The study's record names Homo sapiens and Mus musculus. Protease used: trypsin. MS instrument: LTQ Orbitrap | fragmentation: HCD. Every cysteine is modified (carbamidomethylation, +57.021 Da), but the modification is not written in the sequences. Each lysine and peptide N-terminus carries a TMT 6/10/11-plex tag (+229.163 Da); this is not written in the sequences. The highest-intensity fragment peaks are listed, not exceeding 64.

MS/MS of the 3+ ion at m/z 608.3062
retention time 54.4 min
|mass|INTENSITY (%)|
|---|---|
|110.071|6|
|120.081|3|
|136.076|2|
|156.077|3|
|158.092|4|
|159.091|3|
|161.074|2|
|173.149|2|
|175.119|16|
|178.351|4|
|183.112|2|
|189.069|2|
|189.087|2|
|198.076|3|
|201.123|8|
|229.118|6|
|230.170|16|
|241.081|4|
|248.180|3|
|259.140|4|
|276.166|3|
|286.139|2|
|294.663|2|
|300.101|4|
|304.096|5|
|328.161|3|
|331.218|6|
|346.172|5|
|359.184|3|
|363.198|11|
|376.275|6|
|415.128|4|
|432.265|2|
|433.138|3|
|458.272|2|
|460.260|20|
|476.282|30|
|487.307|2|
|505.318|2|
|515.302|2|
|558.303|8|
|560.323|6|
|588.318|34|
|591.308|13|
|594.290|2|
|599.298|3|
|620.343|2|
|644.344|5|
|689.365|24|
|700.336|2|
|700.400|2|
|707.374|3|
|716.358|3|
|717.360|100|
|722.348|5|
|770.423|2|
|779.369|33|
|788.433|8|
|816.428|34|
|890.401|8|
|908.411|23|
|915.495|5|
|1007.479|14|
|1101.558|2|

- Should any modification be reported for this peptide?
  The answer is no.

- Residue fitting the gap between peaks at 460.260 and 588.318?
  The step is 128.058; glutamine (Q) has residue mass 128.059 and matches it.

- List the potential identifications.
  TEQEVVEGMDISTR
Assignment confidence: confident, 99%

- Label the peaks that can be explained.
  y1+ 175.119; y2+ 276.166; y3+ 363.198; y4+ 476.282; y5+ 591.308; y6+ 722.348; y7+ 779.369; y8+ 908.411; y9+ 1007.479; b1+ 331.218; b2+ 460.260; b3+ 588.318; b4+ 717.360; b5+ 816.428; b6+ 915.495; b8+ 1101.558; y1-NH3+ 158.092; y2-NH3+ 259.140; y3-NH3+ 346.172; y4-H2O+ 458.272; y8-H2O+ 890.401; b4-NH3+ 700.336; a2+ 432.265; a3+ 560.323; a4+ 689.365; a5+ 788.433; internal-GM-CO 161.074; internal-IS-H2O 183.112; internal-GM 189.069; internal-ST 189.087; internal-IS 201.123; internal-EV 229.118; internal-VEG 286.139; internal-GMD 304.096; internal-EGMD 433.138; tag ion 230.170

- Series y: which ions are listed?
  y1, y2, y3, y4, y5, y6, y7, y8 and y9.

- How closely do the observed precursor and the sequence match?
  Expected m/z 608.3067; deviation -0.7 ppm.